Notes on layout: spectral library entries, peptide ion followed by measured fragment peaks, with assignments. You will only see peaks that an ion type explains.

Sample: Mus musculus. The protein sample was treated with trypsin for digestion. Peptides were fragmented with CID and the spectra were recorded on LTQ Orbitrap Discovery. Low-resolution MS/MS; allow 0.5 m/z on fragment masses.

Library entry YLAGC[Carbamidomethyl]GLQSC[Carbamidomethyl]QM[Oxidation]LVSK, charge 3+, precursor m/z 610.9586
234.2 / 294 y2
277.1 / 249 b2
333.4 / 115 y3
348.0 / 224 b3
446.2 / 162 y4
484.6 / 235 y8^2
548.9 / 214 y9^2
565.3 / 169 b5
622.2 / 84 b6
633.8 / 79 y11^2
693.0 / 518 b12^2
721.4 / 144 y6
742.4 / 284 y13^2
749.8 / 331 b13^2
768.9 / 631 y14-H2O^2
777.8 / 536 y14^2
790.5 / 122 b14-H2O^2
799.2 / 999 b14^2
842.8 / 249 b15^2
863.2 / 241 b8 or y7-H2O
881.1 / 222 y7
968.5 / 245 y8
Confidence: confident